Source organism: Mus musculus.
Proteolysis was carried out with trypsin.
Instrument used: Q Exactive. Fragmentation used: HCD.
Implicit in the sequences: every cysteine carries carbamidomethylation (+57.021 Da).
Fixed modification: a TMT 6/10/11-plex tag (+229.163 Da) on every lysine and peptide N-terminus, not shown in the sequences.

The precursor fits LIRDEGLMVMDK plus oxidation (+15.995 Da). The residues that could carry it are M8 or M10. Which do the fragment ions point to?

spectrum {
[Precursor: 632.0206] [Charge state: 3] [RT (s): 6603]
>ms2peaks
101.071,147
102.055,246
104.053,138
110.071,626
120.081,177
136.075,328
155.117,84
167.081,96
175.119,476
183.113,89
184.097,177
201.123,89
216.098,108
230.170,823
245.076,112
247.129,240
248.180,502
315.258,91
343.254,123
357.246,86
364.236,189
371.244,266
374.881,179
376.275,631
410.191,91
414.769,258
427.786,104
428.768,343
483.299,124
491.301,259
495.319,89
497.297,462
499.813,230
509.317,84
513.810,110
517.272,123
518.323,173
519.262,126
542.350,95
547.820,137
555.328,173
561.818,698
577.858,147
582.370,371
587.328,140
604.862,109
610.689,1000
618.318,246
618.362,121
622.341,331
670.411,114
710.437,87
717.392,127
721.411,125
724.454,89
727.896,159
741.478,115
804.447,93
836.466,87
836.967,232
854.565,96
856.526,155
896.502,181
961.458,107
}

Site assignment: M8 (LIRDEGLM[Oxidation]VMDK). The fragment evidence, b8(2+) at 587.328, y3 at 622.341 and y4 at 721.411, agrees with M8 but not with M10.

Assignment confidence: very strong, 99%
What each peak is:
| m/z | ion |
|---|---|
| 610.689 | precursor-64(3+) |
| 230.170 | cleaved tag |
| 376.275 | y1 |
| 622.341 | y3 |
| 491.301 | y2 |
| 102.055 | immonium E |
| 364.236 | b4(2+) |
| 896.502 | b6-17 |
| 587.328 | b8(2+) |
| 104.053 | immonium M |
| 721.411 | y4 |
| 343.254 | b1 |
| 513.810 | b7(2+) |
| 804.447 | y5-64 |
| 315.258 | a1 |
| 710.437 | b4-17 |